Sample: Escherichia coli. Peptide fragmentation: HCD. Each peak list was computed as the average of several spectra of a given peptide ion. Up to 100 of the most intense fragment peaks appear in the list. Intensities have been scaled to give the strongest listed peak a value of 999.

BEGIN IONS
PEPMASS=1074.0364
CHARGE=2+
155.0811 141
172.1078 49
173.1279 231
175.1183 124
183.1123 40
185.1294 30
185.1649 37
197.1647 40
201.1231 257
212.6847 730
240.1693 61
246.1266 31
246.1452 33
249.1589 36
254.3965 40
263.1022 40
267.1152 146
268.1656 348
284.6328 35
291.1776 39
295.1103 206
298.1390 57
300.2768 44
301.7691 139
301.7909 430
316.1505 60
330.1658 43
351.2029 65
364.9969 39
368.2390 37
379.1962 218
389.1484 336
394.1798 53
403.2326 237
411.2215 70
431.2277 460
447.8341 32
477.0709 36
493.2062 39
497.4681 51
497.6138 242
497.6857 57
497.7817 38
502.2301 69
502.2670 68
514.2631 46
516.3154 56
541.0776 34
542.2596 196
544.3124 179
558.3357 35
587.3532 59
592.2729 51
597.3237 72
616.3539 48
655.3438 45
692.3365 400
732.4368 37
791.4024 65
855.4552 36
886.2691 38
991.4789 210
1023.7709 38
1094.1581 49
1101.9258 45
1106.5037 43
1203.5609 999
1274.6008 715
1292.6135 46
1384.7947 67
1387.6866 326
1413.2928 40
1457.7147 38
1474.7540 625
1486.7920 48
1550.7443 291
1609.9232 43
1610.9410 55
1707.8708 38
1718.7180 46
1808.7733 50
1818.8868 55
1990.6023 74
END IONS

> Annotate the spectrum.
- 175.1183: y1 +R
- 692.3365: y5
- 791.4024: y6 +V
- 991.4789: y8 +AE
- 1106.5037: y9 +D
- 1203.5609: y10 +P
- 1274.6008: y11 +A
- 1387.6866: y12 +I
- 1550.7443: y13 +Y
- 201.1231: b2 +TV
- 330.1658: b3 +E
- 597.3237: b6 +PGL
- 183.1123: b2-H2O
- 855.4552: b8-H2O
- 173.1279: a2
- 268.1656: internal PGL
- 431.2277: internal PGLY
- 544.3124: internal PGLYI

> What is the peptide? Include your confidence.
1. TVEPGLYIAPDAEVPEQYR | very high

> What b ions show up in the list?
b2, b3 and b6.

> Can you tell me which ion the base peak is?
The ion at m/z 1203.5609 is y10, corresponding to the last 10 residues (PDAEVPEQYR), charge 1+.